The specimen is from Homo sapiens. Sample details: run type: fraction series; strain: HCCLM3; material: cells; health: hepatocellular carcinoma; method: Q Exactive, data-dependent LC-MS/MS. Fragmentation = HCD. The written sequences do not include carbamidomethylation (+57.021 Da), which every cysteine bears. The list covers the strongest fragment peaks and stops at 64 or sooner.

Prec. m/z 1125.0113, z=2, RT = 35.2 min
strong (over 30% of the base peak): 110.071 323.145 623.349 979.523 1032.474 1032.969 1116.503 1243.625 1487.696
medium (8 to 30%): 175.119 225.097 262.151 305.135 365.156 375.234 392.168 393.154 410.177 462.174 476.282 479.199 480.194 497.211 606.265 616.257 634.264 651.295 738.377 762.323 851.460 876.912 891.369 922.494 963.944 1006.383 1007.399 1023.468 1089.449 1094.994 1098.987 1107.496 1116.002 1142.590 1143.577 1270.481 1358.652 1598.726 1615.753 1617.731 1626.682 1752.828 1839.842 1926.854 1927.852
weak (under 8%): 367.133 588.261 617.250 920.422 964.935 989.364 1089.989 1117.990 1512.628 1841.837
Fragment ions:
175.119,y1 +R
262.151,y2 +S
375.234,y3 +L
476.282,y4 +T
623.349,y5 +F
738.377,y6 +D
851.460,y7 +L
922.494,y8 +A
979.523,y9 +G
1142.590,y10 +Y
1243.625,y11 +T
1358.652,y12 +D
1487.696,y13 +E
1615.753,y14 +Q
1752.828,y15 +H
876.912,y15^2
1839.842,y16 +S
920.422,y16^2
1926.854,y17 +S
963.944,y17^2
1032.474,y18^2 +H
323.145,b3 +ANH
410.177,b4 +S
497.211,b5 +S
634.264,b6 +H
762.323,b7 +Q
891.369,b8 +E
1006.383,b9 +D
1626.682,b15
1598.726,y14-NH3
1023.468,y18-H2O^2
305.135,b3-H2O
392.168,b4-H2O
393.154,b4-NH3
479.199,b5-H2O
616.257,b6-H2O
617.250,b6-NH3
989.364,b9-NH3
1089.449,b10-H2O
1116.002,p-H2O^2
1116.503,p-NH3^2
225.097,int. HS
110.071,imm(H)
1032.969,y18^2 iso1
1927.852,y17 iso1
Match: ANHSSHQEDTYGALDFTLSR
Confidence: 99%
Competing matches: -
Error: -2.9 ppm; Intensity explained: 85%; Bond coverage: 18 of 19; Protein match: Protein transport protein Sec16A (SEC16A, O15027)